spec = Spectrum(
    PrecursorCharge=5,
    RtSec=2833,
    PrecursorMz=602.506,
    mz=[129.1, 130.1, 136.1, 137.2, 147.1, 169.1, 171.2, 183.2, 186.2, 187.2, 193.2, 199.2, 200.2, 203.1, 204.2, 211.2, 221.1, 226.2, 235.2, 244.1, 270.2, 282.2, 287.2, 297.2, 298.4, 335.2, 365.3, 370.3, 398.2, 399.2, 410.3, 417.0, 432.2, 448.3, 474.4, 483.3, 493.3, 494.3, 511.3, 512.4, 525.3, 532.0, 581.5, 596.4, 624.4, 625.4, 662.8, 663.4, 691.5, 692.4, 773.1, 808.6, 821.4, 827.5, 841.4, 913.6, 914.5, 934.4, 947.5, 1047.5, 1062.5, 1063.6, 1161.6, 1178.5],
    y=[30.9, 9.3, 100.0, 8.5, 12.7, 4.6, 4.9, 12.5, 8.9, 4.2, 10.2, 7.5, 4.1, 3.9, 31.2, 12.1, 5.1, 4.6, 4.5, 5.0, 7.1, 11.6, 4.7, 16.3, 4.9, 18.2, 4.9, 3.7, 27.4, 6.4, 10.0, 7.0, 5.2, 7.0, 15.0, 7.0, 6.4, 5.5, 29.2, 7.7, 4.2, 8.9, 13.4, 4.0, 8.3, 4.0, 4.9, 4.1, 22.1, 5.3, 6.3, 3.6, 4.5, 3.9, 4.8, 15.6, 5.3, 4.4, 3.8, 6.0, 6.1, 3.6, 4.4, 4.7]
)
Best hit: TPAQLISDNDKPLAYGYVDDRDILMGK
Probability: 99%
Alternative assignments: none
Mods: none
Formula: C132H210N34O44S
Monoisotopic mass: 3007.4961 Da
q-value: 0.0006
Order not fixed by the main ion series: T1-P2, S7-K11, P12-A14, D20-I23
Identified fragments: y(1)-H2O (129.1); imm. Y (136.1); y(1) (147.1); a(2) (171.2); y(2)-H2O (186.2); b(2) (199.2); y(2) (204.2); b(3) (270.2); y(3) (335.2); a(4) (370.3); b(4) (398.2); b(4) 13C (399.2); y(4) (448.3); y(8)++ (474.4); a(5) (483.3); b(5)-H2O (493.3); b(5) (511.3); b(5) 13C (512.4); y(9)++ (532.0); y(10)++ (581.5); a(6) (596.4); b(6) (624.4); b(6) 13C (625.4); y(11)++ (662.8); y(12)++ (691.5); y(13)++ (773.1); y(16)++ (913.6); y(8) (947.5); y(9) (1062.5); y(9) 13C (1063.6); y(10) (1161.6)

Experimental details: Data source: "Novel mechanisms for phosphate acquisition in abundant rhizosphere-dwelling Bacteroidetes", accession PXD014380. Sample organism: Flavobacterium sp. 316. Conditions of this sample: strain: DSM2064 (UW101); treatment: phosphate deplete; dose: 50 µM KH2PO4; medium: Minimal A medium with glucose. Proteins were cut into peptides with trypsin. Tandem mass spectra were obtained on Orbitrap Fusion ETD. Fragment m/z values are accurate only to about 0.5.